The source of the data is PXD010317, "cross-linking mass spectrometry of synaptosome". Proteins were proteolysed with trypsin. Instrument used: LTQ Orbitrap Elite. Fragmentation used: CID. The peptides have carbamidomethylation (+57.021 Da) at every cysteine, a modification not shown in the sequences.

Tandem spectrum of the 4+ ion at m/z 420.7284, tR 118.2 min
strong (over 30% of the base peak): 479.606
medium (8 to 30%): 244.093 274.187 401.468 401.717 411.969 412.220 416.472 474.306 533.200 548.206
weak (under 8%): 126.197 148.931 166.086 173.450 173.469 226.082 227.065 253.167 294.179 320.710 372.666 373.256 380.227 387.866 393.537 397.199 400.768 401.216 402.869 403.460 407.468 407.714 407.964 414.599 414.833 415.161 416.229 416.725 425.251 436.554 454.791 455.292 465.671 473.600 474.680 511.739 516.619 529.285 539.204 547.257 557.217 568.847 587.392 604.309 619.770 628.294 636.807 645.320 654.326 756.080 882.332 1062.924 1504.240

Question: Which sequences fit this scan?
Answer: DQYHDILHALTVVR
Probability: 0.99

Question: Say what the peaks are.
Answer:
226.08  b2-H2O
227.07  b2-NH3
244.09  b2
274.19  y2
320.71  y6-H2O^2
373.26  y3
402.87  b10^3
416.23  prec-H2O^4
416.47  prec-NH3^4
416.73  prec-NH3^4 iso1
425.25  y11^3
436.55  b11^3
454.79  y8^2
455.29  y8^2 iso1
474.31  y4
479.61  y12^3
511.74  b8^2
547.26  b9^2
568.85  y10^2
587.39  y5
645.32  b11-H2O^2
654.33  b11^2